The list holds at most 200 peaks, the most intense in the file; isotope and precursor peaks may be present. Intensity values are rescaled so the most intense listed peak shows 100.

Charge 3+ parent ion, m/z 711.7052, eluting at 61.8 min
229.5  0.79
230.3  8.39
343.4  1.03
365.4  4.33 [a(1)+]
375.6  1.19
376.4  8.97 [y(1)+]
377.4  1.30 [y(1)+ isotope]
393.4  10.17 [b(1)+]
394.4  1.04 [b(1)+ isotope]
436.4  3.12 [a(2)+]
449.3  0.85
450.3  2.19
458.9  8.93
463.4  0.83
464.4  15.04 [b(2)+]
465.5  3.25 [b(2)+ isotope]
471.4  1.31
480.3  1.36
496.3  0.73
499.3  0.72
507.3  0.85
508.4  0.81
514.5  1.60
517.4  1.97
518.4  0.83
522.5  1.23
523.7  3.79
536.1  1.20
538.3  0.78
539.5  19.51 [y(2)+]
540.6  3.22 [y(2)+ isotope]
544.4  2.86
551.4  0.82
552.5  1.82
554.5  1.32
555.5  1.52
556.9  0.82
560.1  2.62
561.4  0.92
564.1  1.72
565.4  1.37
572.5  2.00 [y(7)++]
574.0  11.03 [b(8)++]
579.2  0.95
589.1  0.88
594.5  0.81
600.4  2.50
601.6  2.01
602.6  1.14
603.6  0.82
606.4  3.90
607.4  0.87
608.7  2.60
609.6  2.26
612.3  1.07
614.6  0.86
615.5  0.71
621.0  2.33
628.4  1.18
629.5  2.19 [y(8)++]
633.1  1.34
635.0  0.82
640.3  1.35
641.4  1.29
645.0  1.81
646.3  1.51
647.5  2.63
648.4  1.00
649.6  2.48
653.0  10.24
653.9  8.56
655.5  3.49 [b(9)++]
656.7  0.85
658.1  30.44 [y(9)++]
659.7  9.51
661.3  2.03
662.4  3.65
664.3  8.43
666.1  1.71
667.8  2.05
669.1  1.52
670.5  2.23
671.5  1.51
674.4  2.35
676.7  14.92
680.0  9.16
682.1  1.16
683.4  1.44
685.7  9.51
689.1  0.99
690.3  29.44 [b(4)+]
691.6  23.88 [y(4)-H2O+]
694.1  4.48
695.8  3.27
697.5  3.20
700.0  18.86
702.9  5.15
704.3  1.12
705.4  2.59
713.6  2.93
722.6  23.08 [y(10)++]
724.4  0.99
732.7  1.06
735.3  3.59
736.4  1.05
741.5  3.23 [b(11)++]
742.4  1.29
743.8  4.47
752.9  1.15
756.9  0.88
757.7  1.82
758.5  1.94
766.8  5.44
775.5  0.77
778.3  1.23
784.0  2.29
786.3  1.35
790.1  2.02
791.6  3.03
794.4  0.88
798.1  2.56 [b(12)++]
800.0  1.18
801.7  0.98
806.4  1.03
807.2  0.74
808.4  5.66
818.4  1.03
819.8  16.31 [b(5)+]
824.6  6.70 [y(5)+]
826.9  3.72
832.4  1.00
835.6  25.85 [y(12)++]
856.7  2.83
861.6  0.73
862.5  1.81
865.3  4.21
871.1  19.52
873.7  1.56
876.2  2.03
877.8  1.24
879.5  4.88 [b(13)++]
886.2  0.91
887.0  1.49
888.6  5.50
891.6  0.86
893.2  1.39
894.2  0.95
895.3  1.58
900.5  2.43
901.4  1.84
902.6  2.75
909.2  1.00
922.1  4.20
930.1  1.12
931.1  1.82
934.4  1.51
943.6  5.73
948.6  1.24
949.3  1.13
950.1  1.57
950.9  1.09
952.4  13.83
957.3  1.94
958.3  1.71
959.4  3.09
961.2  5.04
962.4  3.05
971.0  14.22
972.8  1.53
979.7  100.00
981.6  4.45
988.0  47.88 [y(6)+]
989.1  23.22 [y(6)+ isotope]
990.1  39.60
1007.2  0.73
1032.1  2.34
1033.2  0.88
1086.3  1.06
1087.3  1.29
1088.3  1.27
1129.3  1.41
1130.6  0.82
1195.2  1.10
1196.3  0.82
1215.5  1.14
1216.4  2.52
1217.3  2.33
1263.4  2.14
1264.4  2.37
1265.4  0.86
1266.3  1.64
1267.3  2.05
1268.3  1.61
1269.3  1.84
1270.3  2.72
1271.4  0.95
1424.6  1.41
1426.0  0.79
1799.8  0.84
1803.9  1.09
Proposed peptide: (tmt)-YAPEEGNRYDGIYK(tmt)
Probability correct: 99%
Modifications: a TMT 6/10/11-plex tag on the N-terminus and a TMT 6/10/11-plex tag on K14; Molecular formula: C91[13C]8H147N21[15N]2O29; Theoretical neutral mass: 2132.0944 Da; Error: -0.3 ppm; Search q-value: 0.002; Order not fixed by the main ion series: P3-E4, D10-G11

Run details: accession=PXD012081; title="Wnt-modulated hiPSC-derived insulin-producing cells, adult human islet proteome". The sample derives from Homo sapiens. Recorded for this sample: run type: fraction series; material: hiPSC-derived pancreatic endocrine cells and adult pancreatic islets (mixed in TMT pool); extract: basic pH reversed-phase peptide fraction. The sample was digested using trypsin. Instrument and fragmentation method: Orbitrap Fusion, CID. Fragment m/z values are accurate only to about 0.5.